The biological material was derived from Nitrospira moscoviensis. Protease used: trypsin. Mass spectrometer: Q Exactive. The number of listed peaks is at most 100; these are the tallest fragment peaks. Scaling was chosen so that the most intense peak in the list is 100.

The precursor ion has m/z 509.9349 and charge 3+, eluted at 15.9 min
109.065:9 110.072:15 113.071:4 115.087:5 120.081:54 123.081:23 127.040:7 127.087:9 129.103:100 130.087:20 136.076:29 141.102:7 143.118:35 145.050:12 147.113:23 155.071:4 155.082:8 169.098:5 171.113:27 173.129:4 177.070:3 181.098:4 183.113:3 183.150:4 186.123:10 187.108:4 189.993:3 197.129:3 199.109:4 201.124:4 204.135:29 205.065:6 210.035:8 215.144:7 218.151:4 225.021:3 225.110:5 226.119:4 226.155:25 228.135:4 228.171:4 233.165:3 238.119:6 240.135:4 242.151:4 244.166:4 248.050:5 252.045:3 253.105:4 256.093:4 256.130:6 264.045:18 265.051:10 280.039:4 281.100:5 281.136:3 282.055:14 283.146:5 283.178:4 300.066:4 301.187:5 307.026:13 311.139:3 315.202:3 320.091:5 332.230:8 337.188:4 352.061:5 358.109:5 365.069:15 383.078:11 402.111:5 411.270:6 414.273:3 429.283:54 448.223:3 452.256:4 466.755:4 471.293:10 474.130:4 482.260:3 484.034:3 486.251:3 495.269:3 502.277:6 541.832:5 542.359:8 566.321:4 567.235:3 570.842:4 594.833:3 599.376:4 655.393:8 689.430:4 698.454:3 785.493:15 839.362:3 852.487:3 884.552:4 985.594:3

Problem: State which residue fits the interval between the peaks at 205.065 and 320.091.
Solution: That is a gap of 115.026, so it matches aspartate (D) (residue mass 115.027).

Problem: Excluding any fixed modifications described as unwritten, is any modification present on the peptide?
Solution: Yes, modified as follows: oxidation on M1.

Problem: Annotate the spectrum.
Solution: {"147.11": "y1", "204.14": "y2", "332.23": "y3", "429.28": "y4", "215.14": "y4^2", "689.43": "y6", "205.07": "b2", "320.09": "b3", "839.36": "b7", "129.10": "y1-H2O", "130.09": "y1-NH3", "186.12": "y2-H2O", "187.11": "y2-NH3", "315.20": "y3-NH3", "411.27": "y4-H2O", "256.09": "b3-CH4SO", "177.07": "a2", "283.18": "int PKG", "120.08": "Imm-F", "136.08": "Imm-Y"}

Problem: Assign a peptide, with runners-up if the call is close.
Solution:
1) M[Oxidation]GDVKEYFIPKGK, probability 99%

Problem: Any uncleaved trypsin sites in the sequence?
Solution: 2: after K5 and K11.